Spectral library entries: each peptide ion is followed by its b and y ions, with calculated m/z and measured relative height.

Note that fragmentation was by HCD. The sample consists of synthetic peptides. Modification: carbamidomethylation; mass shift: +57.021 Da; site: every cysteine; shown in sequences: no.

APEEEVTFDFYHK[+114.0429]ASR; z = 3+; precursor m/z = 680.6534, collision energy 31
169.097 <43> b2
175.119 <15> y1
262.151 <13> y2
298.140 <15> b3
333.188 <24> y3
356.696 <33> y5++
427.182 <15> b4
438.228 <17> y6++
511.762 <31> y7++
556.225 <13> b5
569.275 <26> y8++
575.326 <46> y4
642.810 <35> y9++
655.293 <7> b6
693.333 <100> y10++
712.385 <63> y5
742.868 <61> y11++
756.341 <4> b7
807.389 <54> y12++
854.386 <7> b13++
871.910 <87> y13++
875.448 <39> y6
936.432 <80> y14++
984.958 <9> y15++
1018.436 <4> b9
1022.517 <26> y7
1137.544 <33> y8
1284.612 <19> y9
1385.660 <22> y10

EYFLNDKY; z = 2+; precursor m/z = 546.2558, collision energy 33
182.081 <30> y1
293.113 <39> b2
310.176 <55> y2
326.669 <2> y5++
400.203 <8> y6++
425.203 <36> y3
440.182 <6> b3
539.246 <100> y4
652.330 <77> y5
799.398 <58> y6
962.462 <3> y7

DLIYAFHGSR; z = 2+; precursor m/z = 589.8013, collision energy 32
175.119 <3> y1
229.118 <57> b2
262.151 <2> y2
302.154 <5> y5++
319.172 <13> y3
337.672 <7> y6++
342.202 <21> b3
419.204 <28> y7++
456.231 <21> y4
475.746 <16> y8++
505.266 <3> b4
532.288 <2> y9++
576.303 <2> b5
603.300 <32> y5
674.337 <56> y6
837.400 <100> y7
950.484 <23> y8